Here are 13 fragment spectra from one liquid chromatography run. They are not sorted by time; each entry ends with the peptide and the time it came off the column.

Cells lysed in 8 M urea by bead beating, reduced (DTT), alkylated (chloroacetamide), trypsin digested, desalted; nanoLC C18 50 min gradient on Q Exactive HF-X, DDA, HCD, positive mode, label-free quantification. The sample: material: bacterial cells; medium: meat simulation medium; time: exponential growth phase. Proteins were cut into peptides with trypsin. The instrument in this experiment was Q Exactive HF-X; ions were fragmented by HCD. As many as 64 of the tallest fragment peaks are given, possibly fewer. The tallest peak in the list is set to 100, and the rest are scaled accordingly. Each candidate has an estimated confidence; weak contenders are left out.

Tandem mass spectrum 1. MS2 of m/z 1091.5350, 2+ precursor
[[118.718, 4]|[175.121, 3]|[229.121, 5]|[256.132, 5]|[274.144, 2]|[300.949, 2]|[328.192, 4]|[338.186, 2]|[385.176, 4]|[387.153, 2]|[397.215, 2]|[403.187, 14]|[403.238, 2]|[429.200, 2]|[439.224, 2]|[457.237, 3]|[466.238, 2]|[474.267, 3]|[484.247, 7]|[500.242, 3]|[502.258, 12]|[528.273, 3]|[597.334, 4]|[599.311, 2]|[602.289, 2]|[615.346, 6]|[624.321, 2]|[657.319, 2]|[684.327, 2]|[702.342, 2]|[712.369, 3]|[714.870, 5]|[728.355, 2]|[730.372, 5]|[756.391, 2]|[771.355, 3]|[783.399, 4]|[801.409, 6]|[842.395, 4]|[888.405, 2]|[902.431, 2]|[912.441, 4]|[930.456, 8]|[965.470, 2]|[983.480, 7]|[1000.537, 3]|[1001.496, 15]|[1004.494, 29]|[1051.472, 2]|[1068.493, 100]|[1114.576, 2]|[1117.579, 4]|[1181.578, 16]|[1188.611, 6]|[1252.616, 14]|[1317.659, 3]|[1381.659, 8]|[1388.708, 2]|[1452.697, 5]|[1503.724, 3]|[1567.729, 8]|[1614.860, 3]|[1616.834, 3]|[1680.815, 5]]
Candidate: SSVEVLDAEAIPEAM(ox)TNAYR (99%)
Fragment assignments: {"y1": 175.121, "internal-VE": 229.121, "b3-H2O": 256.132, "b3": 274.144, "internal-VEV": 328.192, "y2": 338.186, "b4-H2O": 385.176, "b4": 403.187, "internal-EVLD": 457.237, "b5-H2O": 484.247, "b5": 502.258, "b6-H2O": 597.334, "b6": 615.346, "y5": 624.321, "b7": 730.372, "y6": 771.355, "b8-H2O": 783.399, "b8": 801.409, "y7": 842.395, "b9-H2O": 912.441, "b9": 930.456, "b10-H2O": 983.480, "b10": 1001.496, "y18²⁺": 1004.494, "y9-NH3": 1051.472, "y9": 1068.493, "b11": 1114.576, "y10-CH4SO": 1117.579, "y10": 1181.578, "y11-CH4SO": 1188.611, "y11": 1252.616, "y12-CH4SO": 1317.659, "y12": 1381.659, "y13-CH4SO": 1388.708, "y13": 1452.697, "y14-CH4SO": 1503.724, "y14": 1567.729, "y15": 1680.815}
Elution time: 50.0 minutes

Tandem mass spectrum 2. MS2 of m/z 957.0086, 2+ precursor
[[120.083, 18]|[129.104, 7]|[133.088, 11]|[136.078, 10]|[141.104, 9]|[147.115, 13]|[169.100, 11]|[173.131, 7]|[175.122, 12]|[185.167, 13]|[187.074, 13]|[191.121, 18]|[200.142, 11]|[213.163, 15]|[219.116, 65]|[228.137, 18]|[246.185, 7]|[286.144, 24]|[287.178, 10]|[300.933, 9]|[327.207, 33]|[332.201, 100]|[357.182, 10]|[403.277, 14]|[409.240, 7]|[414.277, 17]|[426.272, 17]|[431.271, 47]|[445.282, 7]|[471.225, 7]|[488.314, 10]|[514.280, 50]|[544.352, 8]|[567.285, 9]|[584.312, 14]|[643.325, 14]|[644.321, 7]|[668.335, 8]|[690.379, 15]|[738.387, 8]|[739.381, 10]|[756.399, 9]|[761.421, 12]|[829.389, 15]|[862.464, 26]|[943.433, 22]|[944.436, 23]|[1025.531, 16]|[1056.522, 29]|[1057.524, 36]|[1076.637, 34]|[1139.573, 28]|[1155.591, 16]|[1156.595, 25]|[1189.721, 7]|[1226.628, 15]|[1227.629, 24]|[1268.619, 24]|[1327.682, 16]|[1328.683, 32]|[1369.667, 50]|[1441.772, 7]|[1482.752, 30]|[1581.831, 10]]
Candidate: AFIVLTENYTASDELVK (99%)
Fragment assignments: {"F immonium": 120.083, "y1-H2O": 129.104, "Y immonium": 136.078, "y1": 147.115, "internal-IV-CO": 185.167, "a2": 191.121, "internal-IV": 213.163, "b2": 219.116, "y2": 246.185, "b3": 332.201, "a4": 403.277, "b4": 431.271, "y4": 488.314, "b5": 544.352, "y6": 690.379, "y7": 761.421, "y8": 862.464, "y9": 1025.531, "y10": 1139.573, "y11": 1268.619, "y12": 1369.667, "y13": 1482.752, "y14": 1581.831}
Probably co-isolated: DAVANLTAVLNGEEPQNR (2+, m/z 956.00): y1 175.122, b2 187.074, b3 286.144, b4 357.182, b5 471.225, y4 514.280, b6 584.312, y5 643.325, b8 756.399, y7 829.389, y8 943.433, y9 1056.522, y10 1155.591, y11 1226.628, y12 1327.682
Elution time: 56.5 minutes

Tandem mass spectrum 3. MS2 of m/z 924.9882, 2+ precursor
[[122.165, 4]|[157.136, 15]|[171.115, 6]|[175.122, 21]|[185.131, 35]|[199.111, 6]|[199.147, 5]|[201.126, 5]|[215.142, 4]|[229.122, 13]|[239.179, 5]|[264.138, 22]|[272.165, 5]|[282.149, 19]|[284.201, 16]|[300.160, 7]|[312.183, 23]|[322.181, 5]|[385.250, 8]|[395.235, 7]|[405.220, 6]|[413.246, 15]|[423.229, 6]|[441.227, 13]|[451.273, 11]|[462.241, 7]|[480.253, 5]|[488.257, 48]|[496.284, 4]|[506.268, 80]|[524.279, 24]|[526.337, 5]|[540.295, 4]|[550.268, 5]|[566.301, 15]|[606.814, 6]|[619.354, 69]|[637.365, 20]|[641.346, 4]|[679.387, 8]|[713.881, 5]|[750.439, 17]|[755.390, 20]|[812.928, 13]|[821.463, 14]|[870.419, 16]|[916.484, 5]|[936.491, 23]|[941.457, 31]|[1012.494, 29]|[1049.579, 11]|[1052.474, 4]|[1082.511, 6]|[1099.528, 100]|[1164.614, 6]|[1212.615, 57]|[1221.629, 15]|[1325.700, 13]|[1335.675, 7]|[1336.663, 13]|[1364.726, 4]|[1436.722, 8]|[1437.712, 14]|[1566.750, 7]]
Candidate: (pyro)-QLPTTLISAADNTVEHR (99%)
Fragment assignments: {"internal-PT-CO": 171.115, "y1": 175.122, "internal-PT": 199.111, "internal-IS": 201.126, "internal-TL": 215.142, "internal-VE": 229.122, "internal-ISA": 272.165, "internal-PTT-H2O": 282.149, "internal-PTT": 300.160, "y2": 312.183, "b3": 322.181, "internal-LISA": 385.250, "a4": 395.235, "b4-H2O": 405.220, "b4": 423.229, "y3": 441.227, "a5": 496.284, "b5-H2O": 506.268, "b5": 524.279, "y4": 540.295, "y10²⁺": 550.268, "y11²⁺": 606.814, "b6-H2O": 619.354, "b6": 637.365, "y5": 641.346, "y13²⁺": 713.881, "y6": 755.390, "y15²⁺": 812.928, "y7": 870.419, "prec-NH3²⁺": 916.484, "y8": 941.457, "y9": 1012.494, "y10-NH3": 1082.511, "y10": 1099.528, "y11": 1212.615, "y12": 1325.700}
Probably co-isolated: ALVETNGDIDAAIDYLR (2+, m/z 924.98): b2 185.131, b3 284.201, b4 413.246, y3 451.273, y4 566.301, y5 679.387, y7 821.463, y8 936.491, y9 1049.579, y10 1164.614, y11 1221.629, y12 1335.675, y13 1436.722
Elution time: 58.9 minutes

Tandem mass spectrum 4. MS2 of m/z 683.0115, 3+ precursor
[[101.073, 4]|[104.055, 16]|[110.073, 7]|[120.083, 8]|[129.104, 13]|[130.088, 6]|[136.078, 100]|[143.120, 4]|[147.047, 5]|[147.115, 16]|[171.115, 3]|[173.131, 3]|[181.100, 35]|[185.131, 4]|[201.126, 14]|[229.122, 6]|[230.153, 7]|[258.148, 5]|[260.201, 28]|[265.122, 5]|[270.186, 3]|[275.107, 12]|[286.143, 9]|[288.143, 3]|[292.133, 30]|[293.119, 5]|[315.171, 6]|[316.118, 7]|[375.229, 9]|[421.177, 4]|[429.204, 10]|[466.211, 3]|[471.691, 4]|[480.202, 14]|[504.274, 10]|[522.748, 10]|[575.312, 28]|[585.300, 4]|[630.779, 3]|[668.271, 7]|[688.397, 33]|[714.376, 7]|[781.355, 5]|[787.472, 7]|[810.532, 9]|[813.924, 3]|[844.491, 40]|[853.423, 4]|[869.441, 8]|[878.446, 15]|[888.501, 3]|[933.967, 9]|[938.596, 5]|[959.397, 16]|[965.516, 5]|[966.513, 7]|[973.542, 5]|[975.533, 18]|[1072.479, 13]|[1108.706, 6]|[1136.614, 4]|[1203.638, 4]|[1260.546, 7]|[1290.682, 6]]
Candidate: YQEAQHSDIMGVLAEDIK (99%)
Fragment assignments: {"Q immonium": 101.073, "M immonium": 104.055, "H immonium": 110.073, "y1-H2O": 129.104, "y1-NH3": 130.088, "Y immonium": 136.078, "y1": 147.115, "internal-LA": 185.131, "internal-DI-CO": 201.126, "internal-DI": 229.122, "y2": 260.201, "internal-GVL": 270.186, "b2-NH3": 275.107, "internal-MGV": 288.143, "b2": 292.133, "internal-AED": 316.118, "y3": 375.229, "b3": 421.177, "internal-LAED": 429.204, "internal-EAQH": 466.211, "b8-NH3²⁺": 471.691, "b8²⁺": 480.202, "y4": 504.274, "y5": 575.312, "b11²⁺": 630.779, "y6": 688.397, "y13²⁺": 714.376, "y7": 787.472, "y15²⁺": 813.924, "y8": 844.491, "y16-H2O²⁺": 869.441, "y16²⁺": 878.446, "y17-NH3²⁺": 933.967, "b8": 959.397, "y9": 975.533, "b9": 1072.479, "y11": 1203.638, "b11": 1260.546, "y12": 1290.682}
Elution time: 54.3 minutes

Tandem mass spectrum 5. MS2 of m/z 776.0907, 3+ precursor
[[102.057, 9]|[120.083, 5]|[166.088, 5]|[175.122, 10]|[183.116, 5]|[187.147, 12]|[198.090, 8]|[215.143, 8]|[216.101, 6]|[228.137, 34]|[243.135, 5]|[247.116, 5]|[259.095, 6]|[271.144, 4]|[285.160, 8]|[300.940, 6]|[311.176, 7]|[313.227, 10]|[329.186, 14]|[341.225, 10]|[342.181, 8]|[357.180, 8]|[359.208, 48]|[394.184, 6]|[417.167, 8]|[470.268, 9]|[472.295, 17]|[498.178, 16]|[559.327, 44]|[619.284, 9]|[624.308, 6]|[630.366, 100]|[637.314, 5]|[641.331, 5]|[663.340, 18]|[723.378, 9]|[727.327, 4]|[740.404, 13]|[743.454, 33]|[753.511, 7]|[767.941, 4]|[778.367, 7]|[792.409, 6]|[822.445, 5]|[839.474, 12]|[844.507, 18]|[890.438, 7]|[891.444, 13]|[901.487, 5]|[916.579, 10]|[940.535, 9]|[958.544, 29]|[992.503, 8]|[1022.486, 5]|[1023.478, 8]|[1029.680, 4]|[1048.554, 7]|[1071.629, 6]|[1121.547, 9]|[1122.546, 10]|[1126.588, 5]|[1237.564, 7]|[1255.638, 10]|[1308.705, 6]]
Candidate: AGVIEGNVVSAEEINTIASLPSR (99%)
Fragment assignments: {"E immonium": 102.057, "y1": 175.122, "internal-TI-CO": 187.147, "internal-NT-H2O": 198.090, "internal-TI": 215.143, "internal-NT": 216.101, "b3": 228.137, "internal-IE": 243.135, "internal-EE": 259.095, "internal-GNV": 271.144, "internal-INT-H2O": 311.176, "a4": 313.227, "internal-INT": 329.186, "b4": 341.225, "y3-NH3": 342.181, "internal-EIN": 357.180, "y3": 359.208, "internal-SAEE": 417.167, "b5": 470.268, "y4": 472.295, "y5": 559.327, "b7-NH3": 624.308, "y6": 630.366, "b7": 641.331, "b8-NH3": 723.378, "b8": 740.404, "y7": 743.454, "b9-NH3": 822.445, "b9": 839.474, "y8": 844.507, "y9-H2O": 940.535, "y9": 958.544, "y10": 1071.629, "b12": 1126.588, "b13": 1255.638}
Probably co-isolated: VANFETLDPLM(ox)MR (2+, m/z 776.89): b3 285.160, y5 663.340, y6 778.367, b8 890.438, y8 992.503, y9 1121.547
Elution time: 57.2 minutes

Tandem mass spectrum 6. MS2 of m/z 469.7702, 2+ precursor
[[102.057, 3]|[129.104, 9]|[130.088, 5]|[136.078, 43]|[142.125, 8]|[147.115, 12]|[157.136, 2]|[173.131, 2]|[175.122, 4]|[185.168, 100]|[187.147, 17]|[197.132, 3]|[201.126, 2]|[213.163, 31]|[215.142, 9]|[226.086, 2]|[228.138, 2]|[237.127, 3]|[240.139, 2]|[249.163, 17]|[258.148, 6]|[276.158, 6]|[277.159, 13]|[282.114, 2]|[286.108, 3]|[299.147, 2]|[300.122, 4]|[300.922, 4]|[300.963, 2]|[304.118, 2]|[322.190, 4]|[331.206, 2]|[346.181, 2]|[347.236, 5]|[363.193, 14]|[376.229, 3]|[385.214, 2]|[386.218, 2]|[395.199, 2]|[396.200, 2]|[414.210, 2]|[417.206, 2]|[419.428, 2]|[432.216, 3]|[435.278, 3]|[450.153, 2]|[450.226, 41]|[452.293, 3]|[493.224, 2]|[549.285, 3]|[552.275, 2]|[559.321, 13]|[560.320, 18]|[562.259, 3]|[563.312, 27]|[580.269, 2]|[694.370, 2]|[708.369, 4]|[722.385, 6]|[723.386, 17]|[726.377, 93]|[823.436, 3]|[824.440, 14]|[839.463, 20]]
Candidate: VLYLSSEK (99%)
Fragment assignments: {"E immonium": 102.057, "y1-H2O": 129.104, "y1-NH3": 130.088, "Y immonium": 136.078, "y1": 147.115, "internal-LS-CO": 173.131, "a2": 185.168, "internal-LS": 201.126, "b2": 213.163, "internal-LY-CO": 249.163, "y2-H2O": 258.148, "y2": 276.158, "internal-LY": 277.159, "internal-SSE-H2O": 286.108, "internal-SSE": 304.118, "y3": 363.193, "b3": 376.229, "internal-LSSE": 417.206, "y4-H2O": 432.216, "y4": 450.226, "y5": 563.312, "y6-H2O": 708.369, "y6": 726.377, "y7": 839.463}
Elution time: 37.3 minutes

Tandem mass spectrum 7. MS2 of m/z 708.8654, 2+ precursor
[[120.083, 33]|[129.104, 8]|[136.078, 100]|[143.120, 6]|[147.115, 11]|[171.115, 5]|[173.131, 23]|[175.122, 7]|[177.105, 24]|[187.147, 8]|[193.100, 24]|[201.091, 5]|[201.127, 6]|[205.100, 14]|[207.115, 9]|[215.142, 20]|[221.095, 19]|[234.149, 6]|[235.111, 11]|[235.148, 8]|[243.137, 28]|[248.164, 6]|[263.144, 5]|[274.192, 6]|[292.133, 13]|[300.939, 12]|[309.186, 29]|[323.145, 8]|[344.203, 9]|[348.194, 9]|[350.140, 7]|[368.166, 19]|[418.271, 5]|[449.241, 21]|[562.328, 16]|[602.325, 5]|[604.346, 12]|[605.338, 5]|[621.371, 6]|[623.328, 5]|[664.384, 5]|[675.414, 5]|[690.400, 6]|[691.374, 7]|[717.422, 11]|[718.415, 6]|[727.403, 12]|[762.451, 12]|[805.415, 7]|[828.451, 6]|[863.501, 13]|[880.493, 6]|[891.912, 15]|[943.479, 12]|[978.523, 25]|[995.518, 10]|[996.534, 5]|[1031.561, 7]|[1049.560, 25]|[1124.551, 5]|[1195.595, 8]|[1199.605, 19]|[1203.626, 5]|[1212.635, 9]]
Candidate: GFYADTSIITNSK (99%)
Fragment assignments: {"F immonium": 120.083, "y1-H2O": 129.104, "Y immonium": 136.078, "y1": 147.115, "internal-SI-CO": 173.131, "a2": 177.105, "internal-IT-CO": 187.147, "internal-SI": 201.127, "b2": 205.100, "internal-YA-CO": 207.115, "internal-IT": 215.142, "y2": 234.149, "internal-YA": 235.111, "y3": 348.194, "internal-YAD": 350.140, "b3": 368.166, "y4": 449.241, "y5": 562.328, "y6": 675.414, "y7": 762.451, "y8": 863.501, "y9": 978.523, "y10-H2O": 1031.561, "y10": 1049.560, "y11-NH3": 1195.595, "y11": 1212.635}
Elution time: 46.3 minutes

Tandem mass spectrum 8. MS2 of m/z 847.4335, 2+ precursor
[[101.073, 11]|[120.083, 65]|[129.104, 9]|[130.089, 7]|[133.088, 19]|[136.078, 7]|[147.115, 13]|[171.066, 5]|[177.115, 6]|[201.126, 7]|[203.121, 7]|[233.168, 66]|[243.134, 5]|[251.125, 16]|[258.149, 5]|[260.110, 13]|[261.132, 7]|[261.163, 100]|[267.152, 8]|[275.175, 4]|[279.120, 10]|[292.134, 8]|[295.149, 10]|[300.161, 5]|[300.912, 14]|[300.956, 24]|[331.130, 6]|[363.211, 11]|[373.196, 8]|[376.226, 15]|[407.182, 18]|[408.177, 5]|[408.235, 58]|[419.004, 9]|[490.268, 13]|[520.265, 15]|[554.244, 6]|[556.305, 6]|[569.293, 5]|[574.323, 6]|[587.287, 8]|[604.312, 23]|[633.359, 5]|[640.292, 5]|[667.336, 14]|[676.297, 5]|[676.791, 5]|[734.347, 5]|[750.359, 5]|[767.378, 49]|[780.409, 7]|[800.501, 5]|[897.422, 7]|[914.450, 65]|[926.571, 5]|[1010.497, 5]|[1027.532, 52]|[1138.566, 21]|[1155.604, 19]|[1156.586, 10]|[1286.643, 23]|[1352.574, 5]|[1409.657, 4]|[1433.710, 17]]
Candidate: LFFMQLFYNNTQK (99%)
Fragment assignments: {"Q immonium": 101.073, "F immonium": 120.083, "y1-H2O": 129.104, "y1-NH3": 130.089, "Y immonium": 136.078, "y1": 147.115, "a2": 233.168, "internal-FM-CO": 251.125, "y2-NH3": 258.149, "internal-MQ": 260.110, "b2": 261.163, "internal-FF-CO": 267.152, "y2": 275.175, "internal-FM": 279.120, "internal-FF": 295.149, "internal-MQL": 373.196, "y3": 376.226, "internal-FMQ": 407.182, "b3": 408.235, "y4": 490.268, "internal-FMQL": 520.265, "y9-H2O²⁺": 569.293, "y5-NH3": 587.287, "y5": 604.312, "b5": 667.336, "y6-NH3": 750.359, "y6": 767.378, "y7-NH3": 897.422, "y7": 914.450, "y8": 1027.532, "y9-NH3": 1138.566, "y9": 1155.604, "y10": 1286.643, "y11": 1433.710}
Elution time: 65.4 minutes

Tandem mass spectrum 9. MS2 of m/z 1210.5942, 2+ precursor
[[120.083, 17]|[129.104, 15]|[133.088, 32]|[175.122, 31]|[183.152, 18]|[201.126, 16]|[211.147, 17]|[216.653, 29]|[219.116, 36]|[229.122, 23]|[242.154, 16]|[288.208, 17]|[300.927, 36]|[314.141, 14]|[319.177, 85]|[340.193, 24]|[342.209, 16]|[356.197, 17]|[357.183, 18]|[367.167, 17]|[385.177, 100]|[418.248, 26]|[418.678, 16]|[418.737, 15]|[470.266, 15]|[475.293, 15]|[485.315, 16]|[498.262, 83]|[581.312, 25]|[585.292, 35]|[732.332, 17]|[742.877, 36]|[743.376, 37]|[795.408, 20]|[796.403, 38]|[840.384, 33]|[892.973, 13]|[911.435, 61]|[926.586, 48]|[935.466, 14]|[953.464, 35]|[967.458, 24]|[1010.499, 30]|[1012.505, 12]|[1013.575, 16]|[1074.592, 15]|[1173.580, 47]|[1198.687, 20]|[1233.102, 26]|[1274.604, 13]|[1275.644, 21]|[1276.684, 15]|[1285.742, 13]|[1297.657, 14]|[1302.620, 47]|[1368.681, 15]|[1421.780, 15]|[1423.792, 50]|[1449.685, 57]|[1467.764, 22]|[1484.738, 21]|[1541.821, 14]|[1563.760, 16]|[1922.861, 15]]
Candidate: (pyro)-QTTALSDGTLFEYVDSQYVGSR (90%)
Fragment assignments: {"F immonium": 120.083, "y1": 175.122, "internal-LS": 201.126, "b3": 314.141, "y3": 319.177, "a4": 357.183, "b4-H2O": 367.167, "b4": 385.177, "y4": 418.248, "a5": 470.266, "b5": 498.262, "y5": 581.312, "b6": 585.292, "y7": 796.403, "b9-H2O": 840.384, "y8": 911.435, "b10-H2O": 953.464, "y9": 1010.499, "y10": 1173.580, "y11": 1302.620, "y12": 1449.685}
Elution time: 63.7 minutes

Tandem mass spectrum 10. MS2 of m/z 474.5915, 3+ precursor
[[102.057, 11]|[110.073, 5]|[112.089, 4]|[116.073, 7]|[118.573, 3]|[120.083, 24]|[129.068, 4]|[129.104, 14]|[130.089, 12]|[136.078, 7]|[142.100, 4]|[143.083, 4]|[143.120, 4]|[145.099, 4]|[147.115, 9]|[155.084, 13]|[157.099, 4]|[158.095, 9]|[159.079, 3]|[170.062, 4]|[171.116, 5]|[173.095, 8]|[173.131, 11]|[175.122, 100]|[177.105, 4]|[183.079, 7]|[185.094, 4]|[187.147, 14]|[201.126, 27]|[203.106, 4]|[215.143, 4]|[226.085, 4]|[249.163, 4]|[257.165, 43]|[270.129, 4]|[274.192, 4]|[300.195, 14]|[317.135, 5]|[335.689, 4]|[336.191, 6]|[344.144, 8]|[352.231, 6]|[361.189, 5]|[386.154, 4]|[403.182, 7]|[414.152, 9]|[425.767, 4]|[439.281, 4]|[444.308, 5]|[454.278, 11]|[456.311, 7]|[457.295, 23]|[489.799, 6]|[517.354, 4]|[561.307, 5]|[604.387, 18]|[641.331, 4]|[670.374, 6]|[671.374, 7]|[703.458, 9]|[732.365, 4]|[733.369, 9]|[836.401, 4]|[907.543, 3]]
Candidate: EAENAGFVSTIKR (99%)
Fragment assignments: {"a1": 102.057, "R-NH3 immonium": 112.089, "F immonium": 120.083, "y1-NH3": 158.095, "a2": 173.095, "y1": 175.122, "b2-H2O": 183.079, "y6²⁺": 352.231, "y7²⁺": 425.767, "y8²⁺": 454.278, "y9²⁺": 489.799, "y4": 517.354, "y5": 604.387, "y6": 703.458, "y8": 907.543}
Elution time: 35.5 minutes

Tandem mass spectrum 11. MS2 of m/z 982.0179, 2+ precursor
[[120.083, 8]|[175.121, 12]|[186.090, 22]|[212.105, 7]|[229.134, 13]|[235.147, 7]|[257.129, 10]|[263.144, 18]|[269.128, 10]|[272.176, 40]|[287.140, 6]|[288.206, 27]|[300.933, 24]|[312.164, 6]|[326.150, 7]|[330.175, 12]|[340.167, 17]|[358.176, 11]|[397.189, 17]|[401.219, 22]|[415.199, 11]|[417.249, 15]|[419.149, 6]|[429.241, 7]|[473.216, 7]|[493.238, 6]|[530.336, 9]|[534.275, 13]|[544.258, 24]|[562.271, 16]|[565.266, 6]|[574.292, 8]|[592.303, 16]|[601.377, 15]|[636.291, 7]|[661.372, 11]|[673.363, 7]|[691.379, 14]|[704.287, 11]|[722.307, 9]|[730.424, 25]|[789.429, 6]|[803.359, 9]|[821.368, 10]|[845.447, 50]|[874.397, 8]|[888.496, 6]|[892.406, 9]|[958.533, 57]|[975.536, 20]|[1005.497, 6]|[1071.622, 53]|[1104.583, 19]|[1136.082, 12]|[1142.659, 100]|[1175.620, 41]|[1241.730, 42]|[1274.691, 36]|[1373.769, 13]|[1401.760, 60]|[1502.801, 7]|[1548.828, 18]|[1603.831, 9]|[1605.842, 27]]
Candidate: AGGATGFC(cam)VALLDEALELR (99%)
Fragment assignments: {"F immonium": 120.083, "y1": 175.121, "b3": 186.090, "a4": 229.134, "b4": 257.129, "internal-GGAT": 287.140, "y2": 288.206, "b5-H2O": 340.167, "b5": 358.176, "b6-H2O": 397.189, "b6": 415.199, "y3": 417.249, "y4": 530.336, "a7": 534.275, "b7-H2O": 544.258, "b7": 562.271, "y5": 601.377, "b8-H2O": 704.287, "b8": 722.307, "y6": 730.424, "b9-H2O": 803.359, "b9": 821.368, "y7": 845.447, "b10-H2O": 874.397, "b10": 892.406, "y8": 958.533, "b11": 1005.497, "y9": 1071.622, "y10": 1142.659, "y11": 1241.730, "y12": 1401.760, "y13": 1548.828, "y14": 1605.842}
Elution time: 67.9 minutes

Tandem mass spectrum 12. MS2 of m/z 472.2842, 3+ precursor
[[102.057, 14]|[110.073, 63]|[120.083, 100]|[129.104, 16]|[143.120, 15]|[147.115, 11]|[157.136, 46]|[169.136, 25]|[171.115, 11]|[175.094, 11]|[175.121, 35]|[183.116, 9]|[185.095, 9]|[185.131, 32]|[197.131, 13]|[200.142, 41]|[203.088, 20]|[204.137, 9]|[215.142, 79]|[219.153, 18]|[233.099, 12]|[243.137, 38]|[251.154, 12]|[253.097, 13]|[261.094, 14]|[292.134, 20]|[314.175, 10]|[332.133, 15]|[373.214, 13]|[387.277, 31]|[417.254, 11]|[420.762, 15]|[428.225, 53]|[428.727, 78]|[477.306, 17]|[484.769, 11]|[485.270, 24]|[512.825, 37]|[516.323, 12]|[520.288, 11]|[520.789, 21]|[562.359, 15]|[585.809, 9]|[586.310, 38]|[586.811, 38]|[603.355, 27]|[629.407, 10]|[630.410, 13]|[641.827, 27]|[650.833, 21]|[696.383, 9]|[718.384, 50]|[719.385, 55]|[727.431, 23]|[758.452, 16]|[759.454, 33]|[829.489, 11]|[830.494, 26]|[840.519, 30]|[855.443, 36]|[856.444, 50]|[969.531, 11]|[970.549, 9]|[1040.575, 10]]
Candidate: SGFVAIIGRPNVGK (99%)
Fragment assignments: {"F immonium": 120.083, "y1-H2O": 129.104, "y1": 147.115, "y2": 204.137, "b3": 292.134, "y4": 417.254, "y8²⁺": 420.762, "y9²⁺": 477.306, "y10²⁺": 512.825, "y11²⁺": 562.359, "y7": 727.431, "y8": 840.519}
Probably co-isolated: IEMALHDTDVLR (3+, m/z 471.59): y1 175.121, b2 243.137, y3 387.277, y5 603.355, y6 718.384, y7 855.443
Elution time: 44.4 minutes

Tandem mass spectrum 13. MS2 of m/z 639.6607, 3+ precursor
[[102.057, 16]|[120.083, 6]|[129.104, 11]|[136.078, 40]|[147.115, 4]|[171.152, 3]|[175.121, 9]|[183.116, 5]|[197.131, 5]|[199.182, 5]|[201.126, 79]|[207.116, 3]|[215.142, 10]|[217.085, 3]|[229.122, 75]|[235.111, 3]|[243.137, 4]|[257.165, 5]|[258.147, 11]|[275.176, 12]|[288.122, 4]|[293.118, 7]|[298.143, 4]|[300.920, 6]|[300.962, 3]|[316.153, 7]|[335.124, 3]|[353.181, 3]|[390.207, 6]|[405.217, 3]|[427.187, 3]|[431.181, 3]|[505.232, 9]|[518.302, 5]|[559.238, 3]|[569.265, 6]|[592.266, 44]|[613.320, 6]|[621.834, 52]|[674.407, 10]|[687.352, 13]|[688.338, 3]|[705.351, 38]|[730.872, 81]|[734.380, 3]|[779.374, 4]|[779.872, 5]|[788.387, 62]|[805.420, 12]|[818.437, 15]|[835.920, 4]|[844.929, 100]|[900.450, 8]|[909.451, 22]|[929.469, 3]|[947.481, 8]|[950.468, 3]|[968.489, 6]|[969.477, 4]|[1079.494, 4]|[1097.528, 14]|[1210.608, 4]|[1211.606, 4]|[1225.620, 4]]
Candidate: VEIDSMPNELDEITRR (99%)
Fragment assignments: {"E immonium": 102.057, "y1": 175.121, "internal-IT-H2O": 197.131, "a2": 201.126, "internal-IT": 215.142, "b2": 229.122, "internal-EI": 243.137, "internal-IDS-H2O": 298.143, "internal-IDS": 316.153, "internal-PNELD": 569.265, "y10-NH3²⁺": 613.320, "y10²⁺": 621.834, "y5": 674.407, "y11²⁺": 687.352, "y12²⁺": 730.872, "y13-H2O²⁺": 779.374, "y13-NH3²⁺": 779.872, "y13²⁺": 788.387, "y14-H2O²⁺": 835.920, "y14²⁺": 844.929, "y15-H2O²⁺": 900.450, "y15²⁺": 909.451}
Probably co-isolated: FKEISEAYEILSDDQK (3+, m/z 638.99): y1 147.115, y2 275.176, y3 390.207, b3 405.217, y4 505.232, b4 518.302, y5 592.266, y6 705.351, b6 734.380, b7 805.420, y7 818.437, y8 947.481, b8 968.489, b9 1097.528, b10 1210.608
Elution time: 50.9 minutes